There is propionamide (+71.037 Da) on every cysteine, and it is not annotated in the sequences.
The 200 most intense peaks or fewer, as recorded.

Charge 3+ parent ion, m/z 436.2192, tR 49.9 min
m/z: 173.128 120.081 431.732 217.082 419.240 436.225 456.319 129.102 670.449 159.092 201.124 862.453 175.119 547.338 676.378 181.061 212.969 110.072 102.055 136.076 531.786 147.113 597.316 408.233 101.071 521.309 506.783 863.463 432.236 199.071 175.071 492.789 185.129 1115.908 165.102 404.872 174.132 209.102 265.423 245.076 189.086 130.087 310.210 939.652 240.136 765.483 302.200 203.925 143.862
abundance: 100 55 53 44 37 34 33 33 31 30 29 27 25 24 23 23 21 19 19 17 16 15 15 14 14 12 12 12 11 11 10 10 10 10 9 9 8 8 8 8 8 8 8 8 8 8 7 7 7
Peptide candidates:
#1 DETVWEKPFR, high, 99%
Formula: C60H87N15O18
Error: +0.3 ppm
Backbone bonds with an ion: 6 of 9
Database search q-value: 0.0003
Neutral mass: 1305.636 Da
Peak identities: 175.119 y(1), 419.240 y(3), 547.338 y(4), 676.378 y(5), 862.453 y(6), 431.732 y(6)(2+), 531.786 y(8)(2+), 245.076 b(2), 217.082 a(2), 102.055 imm(E), 120.081 imm(F), 159.092 imm(W), 432.236 y(6)(2+) isotope, 863.463 y(6) isotope

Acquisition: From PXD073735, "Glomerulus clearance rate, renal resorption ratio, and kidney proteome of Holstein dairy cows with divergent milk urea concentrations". The biological material was derived from Bos taurus. Recorded for this sample: strain: German Holstein; material: kidney cortex and medulla; medium: total mixed ration, 15% crude protein. Enzyme: trypsin. Note that the instrument was Q Exactive HF.